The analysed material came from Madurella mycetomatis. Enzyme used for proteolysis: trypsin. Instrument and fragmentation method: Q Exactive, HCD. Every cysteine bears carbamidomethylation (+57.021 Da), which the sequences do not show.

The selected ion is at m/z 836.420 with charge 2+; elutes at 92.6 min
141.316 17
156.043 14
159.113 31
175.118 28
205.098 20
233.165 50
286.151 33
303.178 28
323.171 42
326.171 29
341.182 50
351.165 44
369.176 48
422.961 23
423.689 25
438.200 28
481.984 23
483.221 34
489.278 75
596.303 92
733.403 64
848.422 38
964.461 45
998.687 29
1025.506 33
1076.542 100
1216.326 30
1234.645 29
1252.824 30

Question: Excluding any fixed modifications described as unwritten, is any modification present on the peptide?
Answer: Yes, the peptide has cyclisation to pyroglutamate on the N-terminus.

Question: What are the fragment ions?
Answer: 175.118 [y1]; 303.178 [y2]; 489.278 [y4]; 733.403 [y6]; 848.422 [y7]; 1076.542 [y9]; 369.176 [b4]; 483.221 [b5]; 596.303 [b6]; 286.151 [y2-NH3]; 351.165 [b4-H2O]; 341.182 [a4]

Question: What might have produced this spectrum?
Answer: (pyro)-QASVNLLDDMISVQR
Posterior probability: 99%

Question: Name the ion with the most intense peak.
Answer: mz=1076.542; ion=y9; description=the last 9 residues (LDDMISVQR), charge 1+

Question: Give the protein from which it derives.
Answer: Cullin-associated NEDD8-dissociated protein 1, C-terminal part (MMYC01_205763, A0A175W2L0), residues 550 to 564.

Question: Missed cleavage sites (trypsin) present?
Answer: No.